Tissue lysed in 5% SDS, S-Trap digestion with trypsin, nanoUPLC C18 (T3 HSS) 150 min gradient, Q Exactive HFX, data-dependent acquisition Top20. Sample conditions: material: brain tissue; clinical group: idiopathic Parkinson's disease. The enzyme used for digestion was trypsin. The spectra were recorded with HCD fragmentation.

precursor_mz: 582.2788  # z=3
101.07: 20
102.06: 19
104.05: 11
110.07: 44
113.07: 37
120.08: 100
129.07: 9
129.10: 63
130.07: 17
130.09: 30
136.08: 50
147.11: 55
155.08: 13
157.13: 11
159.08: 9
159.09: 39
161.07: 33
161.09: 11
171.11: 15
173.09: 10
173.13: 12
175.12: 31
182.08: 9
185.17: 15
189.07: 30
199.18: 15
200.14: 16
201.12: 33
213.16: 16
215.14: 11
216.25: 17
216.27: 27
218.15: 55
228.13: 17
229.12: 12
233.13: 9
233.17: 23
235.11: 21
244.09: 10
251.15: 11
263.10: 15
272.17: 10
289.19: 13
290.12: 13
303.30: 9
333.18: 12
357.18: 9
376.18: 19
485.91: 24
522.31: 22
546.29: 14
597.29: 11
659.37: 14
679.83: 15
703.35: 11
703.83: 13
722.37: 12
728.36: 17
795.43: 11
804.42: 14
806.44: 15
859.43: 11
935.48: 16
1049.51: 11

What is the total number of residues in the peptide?
16 amino acid residues.

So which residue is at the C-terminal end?
Residue: lysine (K).

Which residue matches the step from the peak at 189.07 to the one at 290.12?
For a gap of 101.05, the match is threonine (T), with residue mass 101.05.

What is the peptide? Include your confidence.
- GMTPGEAEIHFLEN(deam)AK: 99%

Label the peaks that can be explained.
| m/z | ion |
|---|---|
| 120.08 | immonium F |
| 129.10 | y1-H2O+ |
| 218.15 | y2+ |
| 147.11 | y1+ |
| 110.07 | immonium H |
| 201.12 | y2-NH3+ |
| 161.07 | a2+ |
| 189.07 | b2+ |
| 130.09 | y1-NH3+ |
| 485.91 | y13+++ |
| 102.06 | immonium E |
| 728.36 | y13++ |
| 200.14 | y2-H2O+ |
| 679.83 | y12++ |
| 290.12 | b3+ |
| 722.37 | y6+ |
| 333.18 | y3+ |
| 859.43 | y7+ |
| 104.05 | immonium M |
| 597.29 | int PGEAEI |